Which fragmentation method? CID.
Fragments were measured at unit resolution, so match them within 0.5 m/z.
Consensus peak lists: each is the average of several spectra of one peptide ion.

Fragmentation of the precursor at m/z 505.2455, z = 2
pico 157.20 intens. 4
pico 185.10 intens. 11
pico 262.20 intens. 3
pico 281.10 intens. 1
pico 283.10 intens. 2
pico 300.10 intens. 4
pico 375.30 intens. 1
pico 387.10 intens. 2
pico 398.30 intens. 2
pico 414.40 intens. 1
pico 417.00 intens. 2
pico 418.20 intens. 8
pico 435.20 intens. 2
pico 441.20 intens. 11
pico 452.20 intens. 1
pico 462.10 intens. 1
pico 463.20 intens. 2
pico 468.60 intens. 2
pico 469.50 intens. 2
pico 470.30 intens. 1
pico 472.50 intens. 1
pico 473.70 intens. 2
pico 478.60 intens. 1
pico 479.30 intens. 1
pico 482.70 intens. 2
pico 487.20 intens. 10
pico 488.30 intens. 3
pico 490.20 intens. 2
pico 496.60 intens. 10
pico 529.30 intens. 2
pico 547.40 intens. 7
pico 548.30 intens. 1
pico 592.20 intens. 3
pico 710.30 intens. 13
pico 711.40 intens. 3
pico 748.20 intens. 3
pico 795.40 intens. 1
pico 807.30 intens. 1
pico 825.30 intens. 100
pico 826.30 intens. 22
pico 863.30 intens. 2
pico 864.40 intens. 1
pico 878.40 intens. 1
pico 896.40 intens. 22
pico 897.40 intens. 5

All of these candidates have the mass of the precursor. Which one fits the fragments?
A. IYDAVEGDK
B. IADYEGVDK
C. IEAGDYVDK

IADYEGVDK (B).

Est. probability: 99%
Peak labels: {"825.30": "y7+", "826.30": "y7+ isotope", "896.40": "y8+", "710.30": "y6+", "185.10": "b2+", "418.20": "y4+", "897.40": "y8+ isotope", "300.10": "b3+", "157.20": "a2+", "748.20": "b7+", "262.20": "y2+", "592.20": "b5+", "711.40": "y6+ isotope", "435.20": "a4+", "863.30": "b8+", "283.10": "b3-NH3+", "463.20": "b4+", "864.40": "b8+ isotope"}